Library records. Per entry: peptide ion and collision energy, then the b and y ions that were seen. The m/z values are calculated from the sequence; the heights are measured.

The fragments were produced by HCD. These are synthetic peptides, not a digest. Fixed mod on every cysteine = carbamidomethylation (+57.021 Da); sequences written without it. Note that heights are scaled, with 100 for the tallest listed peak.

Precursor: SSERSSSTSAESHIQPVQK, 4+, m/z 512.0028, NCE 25
147.113 9 y1
175.071 7 b2
361.159 6 b7(2+)
442.233 13 y12(3+)
468.767 12 y8(2+)
471.293 11 y4
533.288 20 y9(2+)
547.247 4 b5
568.807 43 y10(2+)
581.299 5 y16(3+)
612.323 100 y11(2+)
624.313 39 y17(3+)
634.279 12 b6
653.324 29 y18(3+)
662.846 33 y12(2+)
706.362 6 y13(2+)
712.435 5 y6
721.311 11 b7
822.359 9 b8

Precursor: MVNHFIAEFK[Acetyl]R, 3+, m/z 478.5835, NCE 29
175.119 18 y1
231.116 8 b2
241.613 1 b4(2+)
246.650 6 y3(2+)
311.171 2 y4(2+)
315.147 8 b5(2+)
345.224 16 y2
346.690 2 y5(2+)
482.218 18 b4
492.293 61 y3
545.296 20 y8(2+)
602.317 24 y9(2+)
621.336 61 y4
629.286 37 b5
651.851 21 y10(2+)
692.373 100 y5
742.370 16 b6
805.457 31 y6
813.408 8 b7
942.450 2 b8
952.525 25 y7
1089.584 2 y8

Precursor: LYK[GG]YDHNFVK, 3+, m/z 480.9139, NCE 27
147.113 18 y1
246.181 6 y2
277.155 11 b2
322.679 8 y5(2+)
380.193 3 y6(2+)
393.250 4 y3
461.725 9 y7(2+)
467.725 3 b6(2+)
507.293 10 y4
519.293 5 b3
524.746 5 b7(2+)
582.793 88 y8(2+)
598.280 6 b8(2+)
644.352 11 y5
647.814 2 b9(2+)
664.325 100 y9(2+)
759.378 11 y6
922.442 23 y7

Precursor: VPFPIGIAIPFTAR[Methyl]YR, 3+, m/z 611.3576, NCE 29
197.128 16 b2
344.197 7 b3
462.756 3 y7(2+)
519.298 2 y8(2+)
554.817 7 y9(2+)
611.355 22 b6
639.870 34 y11(2+)
696.411 15 y12(2+)
744.938 100 y13(2+)
818.472 32 y14(2+)
866.998 7 y15(2+)
924.505 4 y7

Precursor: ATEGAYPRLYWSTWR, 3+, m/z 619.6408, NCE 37
173.092 15 b2
175.119 21 y1
361.198 4 y2
462.246 4 y3
549.278 14 y4
584.307 1 y8(2+)
632.833 39 y9(2+)
714.365 21 y10(2+)
735.357 12 y5
749.883 14 y11(2+)
778.394 100 y12(2+)
842.915 68 y13(2+)
893.439 8 y14(2+)
898.421 14 y6
1011.505 10 y7

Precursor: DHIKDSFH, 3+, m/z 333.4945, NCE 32
156.077 100 y1
247.640 7 b4(2+)
253.093 88 b2
303.145 20 y2
317.153 4 y5(2+)
366.177 14 b3
390.177 9 y3
505.204 13 y4
633.299 6 y5

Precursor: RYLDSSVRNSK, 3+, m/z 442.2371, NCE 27
147.113 10 y1
389.214 100 y7(2+)
433.256 10 b3
504.289 10 y4
546.283 20 b9(2+)
548.283 80 b4
589.799 40 b10(2+)
635.315 10 b5
722.347 10 b6

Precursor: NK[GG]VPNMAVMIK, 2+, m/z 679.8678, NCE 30
147.113 9 y1
260.197 4 y2
357.188 31 b2
391.237 6 y3
452.243 4 y8(2+)
456.257 42 b3
484.753 2 b8(2+)
490.306 3 y4
501.777 2 y9(2+)
561.343 3 y5
622.846 5 y10(2+)
692.383 3 y6
806.426 4 y7
903.479 100 y8
968.498 4 b8
1002.547 33 y9